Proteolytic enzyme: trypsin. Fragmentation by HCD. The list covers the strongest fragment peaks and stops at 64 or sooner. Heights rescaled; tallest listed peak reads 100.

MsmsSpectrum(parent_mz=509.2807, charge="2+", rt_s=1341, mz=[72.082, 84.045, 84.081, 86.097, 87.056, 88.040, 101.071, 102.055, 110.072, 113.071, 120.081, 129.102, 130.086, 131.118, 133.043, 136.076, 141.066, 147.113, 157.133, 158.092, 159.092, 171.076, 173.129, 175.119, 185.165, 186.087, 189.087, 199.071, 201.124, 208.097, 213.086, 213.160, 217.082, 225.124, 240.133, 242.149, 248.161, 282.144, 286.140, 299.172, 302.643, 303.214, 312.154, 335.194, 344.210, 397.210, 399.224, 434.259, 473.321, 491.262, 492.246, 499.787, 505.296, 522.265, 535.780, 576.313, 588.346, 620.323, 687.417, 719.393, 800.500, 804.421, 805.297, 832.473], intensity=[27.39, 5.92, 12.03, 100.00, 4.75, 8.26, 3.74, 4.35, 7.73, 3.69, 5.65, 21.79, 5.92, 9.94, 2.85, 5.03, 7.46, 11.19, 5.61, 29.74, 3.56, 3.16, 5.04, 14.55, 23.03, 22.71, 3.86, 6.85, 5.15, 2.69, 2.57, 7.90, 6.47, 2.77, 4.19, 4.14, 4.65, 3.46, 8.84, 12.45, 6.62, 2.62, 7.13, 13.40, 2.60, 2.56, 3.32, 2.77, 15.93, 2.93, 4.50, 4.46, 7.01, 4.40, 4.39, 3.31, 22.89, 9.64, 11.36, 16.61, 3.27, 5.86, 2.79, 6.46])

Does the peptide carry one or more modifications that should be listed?
The answer is no.

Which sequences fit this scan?
NAIVDAVSTK
Estimated probability: 0.99
Other candidates: -

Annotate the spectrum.
147.113 (y1); 248.161 (y2); 335.194 (y3); 434.259 (y4); 505.296 (y5); 620.323 (y6); 719.393 (y7); 832.473 (y8); 186.087 (b2); 299.172 (b3); 129.102 (y1-H2O); 130.086 (y1-NH3); 282.144 (b3-NH3); 87.056 (a1); 158.092 (a2); 171.076 (int ST-H2O); 185.165 (int IV-CO); 189.087 (int ST); 213.160 (int IV); 286.140 (int VDA); 399.224 (int AIVD); 72.082 (immonium V); 84.081 (immonium K-NH3); 86.097 (immonium L/I); 88.040 (immonium D)